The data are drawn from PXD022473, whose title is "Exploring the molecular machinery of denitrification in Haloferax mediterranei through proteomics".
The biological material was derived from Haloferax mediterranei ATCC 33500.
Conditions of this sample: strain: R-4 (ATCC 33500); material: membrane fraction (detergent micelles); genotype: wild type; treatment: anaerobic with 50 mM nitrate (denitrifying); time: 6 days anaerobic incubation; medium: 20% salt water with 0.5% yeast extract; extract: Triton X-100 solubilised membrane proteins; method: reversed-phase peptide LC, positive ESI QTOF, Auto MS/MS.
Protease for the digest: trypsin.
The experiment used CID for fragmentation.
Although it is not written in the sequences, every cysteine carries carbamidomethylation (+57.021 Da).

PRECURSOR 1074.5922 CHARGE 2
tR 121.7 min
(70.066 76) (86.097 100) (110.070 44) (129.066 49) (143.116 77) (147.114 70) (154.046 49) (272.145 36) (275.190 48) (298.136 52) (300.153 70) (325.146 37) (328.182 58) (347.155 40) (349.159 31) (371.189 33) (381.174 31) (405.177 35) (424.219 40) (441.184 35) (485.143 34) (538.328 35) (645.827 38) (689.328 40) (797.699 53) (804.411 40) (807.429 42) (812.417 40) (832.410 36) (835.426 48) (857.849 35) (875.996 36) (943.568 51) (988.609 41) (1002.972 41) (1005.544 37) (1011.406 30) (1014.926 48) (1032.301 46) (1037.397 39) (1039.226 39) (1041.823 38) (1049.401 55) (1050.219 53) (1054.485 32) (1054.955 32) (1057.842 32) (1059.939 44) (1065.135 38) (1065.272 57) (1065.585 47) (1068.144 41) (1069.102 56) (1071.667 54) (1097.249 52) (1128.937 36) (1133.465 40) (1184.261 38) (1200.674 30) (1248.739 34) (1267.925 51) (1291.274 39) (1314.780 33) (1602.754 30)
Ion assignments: 86.097 -> imm L/I, 143.116 -> a2, 147.114 -> y1, 835.426 -> b8, 1065.585 -> prec-H2O²⁺, 110.070 -> imm H, 807.429 -> a8, 645.827 -> b13²⁺, 1005.544 -> b10, 1200.674 -> y12
Peptide candidates: {"AVLDALDHIGADVVDTVAIIK": "90%"}
Error: -6.5 ppm
Share of listed intensity explained: 19%
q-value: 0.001
Source protein: HGPRTase-like protein (apt2, I3R3H9)
Location: 132-152
Observed mass: 2147.170 Da
Order not shown by the fragments: A1-H8, A11-V13, V14-I20